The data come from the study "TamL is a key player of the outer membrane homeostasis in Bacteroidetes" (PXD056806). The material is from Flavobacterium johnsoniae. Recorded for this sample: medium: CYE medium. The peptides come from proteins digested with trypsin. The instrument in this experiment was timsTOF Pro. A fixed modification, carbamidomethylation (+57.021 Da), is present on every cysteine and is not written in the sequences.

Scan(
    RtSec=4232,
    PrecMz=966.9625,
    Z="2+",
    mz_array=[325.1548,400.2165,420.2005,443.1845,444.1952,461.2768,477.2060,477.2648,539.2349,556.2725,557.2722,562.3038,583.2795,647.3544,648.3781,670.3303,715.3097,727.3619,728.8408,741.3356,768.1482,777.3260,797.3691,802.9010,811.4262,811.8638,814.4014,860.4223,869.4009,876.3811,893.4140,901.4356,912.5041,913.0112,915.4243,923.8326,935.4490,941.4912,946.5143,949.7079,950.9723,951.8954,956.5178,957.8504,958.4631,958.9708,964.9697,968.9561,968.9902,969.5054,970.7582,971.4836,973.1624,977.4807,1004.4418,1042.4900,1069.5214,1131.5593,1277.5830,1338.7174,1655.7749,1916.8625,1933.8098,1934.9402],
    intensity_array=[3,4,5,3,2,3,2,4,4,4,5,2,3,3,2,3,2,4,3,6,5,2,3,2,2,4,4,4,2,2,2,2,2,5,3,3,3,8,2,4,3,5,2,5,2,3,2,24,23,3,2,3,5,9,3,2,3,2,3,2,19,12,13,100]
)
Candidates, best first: {"DVNNITFSDLSGHLNMR": 0.90}
Formula: C81H129N25O28S | Monoisotopic mass: 1931.9160 Da | From protein: AsmA-like C-terminal region (SAMN05444388_101602, A0A1M5GWU3) | Taxon: Flavobacterium johnsoniae
Peak identities: y3 420.2005, y6 727.3619, y7 814.4014, y9 1042.4900, y14(2+) 802.9010, b4 443.1845, b5 556.2725, y7-NH3 797.3691, precursor-NH3(2+) 958.4631, precursor-NH3(2+) M+1 958.9708